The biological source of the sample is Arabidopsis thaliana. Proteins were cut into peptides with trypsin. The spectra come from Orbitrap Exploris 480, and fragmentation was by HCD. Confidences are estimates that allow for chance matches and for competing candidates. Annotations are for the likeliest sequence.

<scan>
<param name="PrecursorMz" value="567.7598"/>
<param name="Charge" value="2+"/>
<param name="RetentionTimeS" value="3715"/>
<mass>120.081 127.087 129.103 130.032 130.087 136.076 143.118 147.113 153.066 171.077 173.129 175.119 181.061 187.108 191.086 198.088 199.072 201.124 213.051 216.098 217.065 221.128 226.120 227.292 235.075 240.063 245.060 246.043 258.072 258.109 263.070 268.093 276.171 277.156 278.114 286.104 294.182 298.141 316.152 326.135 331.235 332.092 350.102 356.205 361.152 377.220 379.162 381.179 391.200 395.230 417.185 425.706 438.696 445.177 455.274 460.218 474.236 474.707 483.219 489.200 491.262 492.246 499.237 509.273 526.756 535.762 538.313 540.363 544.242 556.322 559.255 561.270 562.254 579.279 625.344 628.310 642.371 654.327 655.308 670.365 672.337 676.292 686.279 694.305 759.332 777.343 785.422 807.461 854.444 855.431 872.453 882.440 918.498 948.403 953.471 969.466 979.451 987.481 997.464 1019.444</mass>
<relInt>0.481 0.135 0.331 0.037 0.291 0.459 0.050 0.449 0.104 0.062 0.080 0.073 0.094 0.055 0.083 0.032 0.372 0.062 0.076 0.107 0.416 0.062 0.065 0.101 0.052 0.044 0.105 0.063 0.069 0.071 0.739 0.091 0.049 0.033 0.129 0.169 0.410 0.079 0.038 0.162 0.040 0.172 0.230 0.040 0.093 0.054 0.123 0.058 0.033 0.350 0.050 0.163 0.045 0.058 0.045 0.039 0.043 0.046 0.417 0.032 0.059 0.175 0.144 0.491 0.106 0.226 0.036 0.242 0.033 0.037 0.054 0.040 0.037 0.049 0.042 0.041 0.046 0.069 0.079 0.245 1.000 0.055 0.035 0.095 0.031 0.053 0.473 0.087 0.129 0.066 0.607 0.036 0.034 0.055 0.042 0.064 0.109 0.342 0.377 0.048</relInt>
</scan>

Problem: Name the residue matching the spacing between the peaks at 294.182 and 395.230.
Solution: gap=101.048; residue=threonine (T); residue mass=101.048

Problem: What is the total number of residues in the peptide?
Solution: 9 residues.

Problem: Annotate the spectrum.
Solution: 147.113 y1; 294.182 y2; 395.230 y3; 509.273 y4; 672.337 y5; 785.422 y6; 872.453 y7; 987.481 y8; 263.070 b2; 350.102 b3; 129.103 y1-H2O; 130.087 y1-NH3; 276.171 y2-H2O; 277.156 y2-NH3; 377.220 y3-H2O; 491.262 y4-H2O; 492.246 y4-NH3; 654.327 y5-H2O; 655.308 y5-NH3; 854.444 y7-H2O; 855.431 y7-NH3; 969.466 y8-H2O; 199.072 b2-CH4SO; 245.060 b2-H2O; 286.104 b3-CH4SO; 332.092 b3-H2O; 445.177 b4-H2O; 562.254 b5-CH4SO; 676.292 b6-CH4SO; 777.343 b7-CH4SO; 235.075 a2; 535.762 prec-CH4SO^2+; 173.129 SL-CO internal; 198.088 NT-H2O internal; 201.124 SL internal; 216.098 NT internal; 278.114 YN internal; 298.141 DSL-H2O internal; 316.152 DSL internal; 361.152 YNT-H2O internal; 379.162 YNT internal; 391.200 LYN internal; 120.081 Imm-F; 136.076 Imm-Y

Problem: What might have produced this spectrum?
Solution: M(ox)DSLYNTFK [high]

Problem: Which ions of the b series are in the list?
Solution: b2 and b3.